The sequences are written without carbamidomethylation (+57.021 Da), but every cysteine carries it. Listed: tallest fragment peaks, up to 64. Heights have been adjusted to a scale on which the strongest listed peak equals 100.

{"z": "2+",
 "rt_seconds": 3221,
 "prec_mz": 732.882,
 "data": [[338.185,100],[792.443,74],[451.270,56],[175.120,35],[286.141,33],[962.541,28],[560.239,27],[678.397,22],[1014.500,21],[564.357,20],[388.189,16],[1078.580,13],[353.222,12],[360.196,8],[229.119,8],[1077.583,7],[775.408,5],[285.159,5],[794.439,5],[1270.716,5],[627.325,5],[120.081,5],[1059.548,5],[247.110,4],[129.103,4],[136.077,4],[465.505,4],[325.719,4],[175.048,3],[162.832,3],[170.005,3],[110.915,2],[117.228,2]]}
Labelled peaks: 175.120: y1 +R; 338.185: y2 +Y; 451.270: y3 +I; 564.357: y4 +L; 678.397: y5 +N; 792.443: y6 +N; 962.541: y8 +GL; 1077.583: y9 +D; 388.189: b3 +(pyro)-QYI; 560.239: b5 +DG; 1014.500: b9; 775.408: y6-NH3; 247.110: a2; 360.196: a3; 229.119: internal-ID; 285.159: internal-GLN; 286.141: internal-IDG; 136.077: immonium Y
Top hit: (pyro)-QYIDGLNNLIYR
Probability: 99%
Calculated mass: 1463.7409 Da; Backbone bonds with an ion: 9 of 11; Protein match: Beta-1,4-galactosyltransferase 6 (B4GALT6, Q9UBX8); Residues: 345-356; Measured neutral mass: 1463.749 Da

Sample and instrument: Origin (species): Homo sapiens. The proteins were cleaved with trypsin. Method used for fragmentation: HCD.